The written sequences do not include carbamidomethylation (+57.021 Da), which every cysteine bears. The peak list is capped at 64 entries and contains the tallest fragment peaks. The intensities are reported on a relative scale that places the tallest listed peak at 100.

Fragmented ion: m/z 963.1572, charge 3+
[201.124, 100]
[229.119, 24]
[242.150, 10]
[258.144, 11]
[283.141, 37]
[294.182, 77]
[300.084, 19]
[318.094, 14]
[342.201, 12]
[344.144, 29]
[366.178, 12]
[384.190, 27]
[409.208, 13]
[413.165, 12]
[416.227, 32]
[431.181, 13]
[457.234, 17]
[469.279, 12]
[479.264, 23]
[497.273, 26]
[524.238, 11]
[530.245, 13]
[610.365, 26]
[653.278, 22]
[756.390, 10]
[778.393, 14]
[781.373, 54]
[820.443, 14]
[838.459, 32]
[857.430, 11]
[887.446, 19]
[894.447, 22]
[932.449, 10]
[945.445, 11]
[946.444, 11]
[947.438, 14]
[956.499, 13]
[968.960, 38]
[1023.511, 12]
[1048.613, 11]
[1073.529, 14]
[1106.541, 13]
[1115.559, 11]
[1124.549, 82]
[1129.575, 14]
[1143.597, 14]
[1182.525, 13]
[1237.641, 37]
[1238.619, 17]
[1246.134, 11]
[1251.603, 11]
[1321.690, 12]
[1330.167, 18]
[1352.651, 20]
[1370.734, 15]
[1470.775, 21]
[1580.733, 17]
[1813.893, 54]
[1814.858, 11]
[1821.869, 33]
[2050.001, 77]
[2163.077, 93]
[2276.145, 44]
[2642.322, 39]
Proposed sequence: DIPANTLLLDLQNNDITEIKEDDFK (prob. 0.99)
Modified residues: none | Chemical formula: C126H203N31O46 | Matched intensity: 67% | From protein: Asporin (aspn, Q1LXA7) | Protein positions: 89-113 | Stretches of unproven order: D1-I2, P3-A4, N5-T6, L11-Q12, F24-K25
Peaks accounted for: a(2) = 201.124, b(2) = 229.119, LQ internal = 242.150, KE internal = 258.144, PAN internal = 283.141, y(2) = 294.182, LLD internal = 342.201, PANT internal = 384.190, y(3) = 409.208, PANTL internal = 497.273, y(4) = 524.238, y(5) = 653.278, y(6) = 781.373, b(8)-H2O = 820.443, b(8) = 838.459, y(7) = 894.447, y(16)^2 = 968.960, y(8) = 1023.511, y(18)-NH3^2 = 1073.529, y(9)-H2O = 1106.541, y(9) = 1124.549, y(19)-H2O^2 = 1129.575, y(10) = 1237.641, y(21)^2 = 1246.134, y(23)^2 = 1330.167, y(11) = 1352.651, y(13) = 1580.733, y(15) = 1821.869, y(17) = 2050.001, y(18) = 2163.077, y(19) = 2276.145, y(23)-NH3 = 2642.322

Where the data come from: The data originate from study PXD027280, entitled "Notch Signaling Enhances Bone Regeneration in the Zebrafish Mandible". Species sampled: Danio rerio. Recorded for this sample: material: regenerating mandible tissue. Digestion protease: trypsin. Spectra were acquired on Q Exactive HF. Note that fragments of known charge are reported as if singly charged.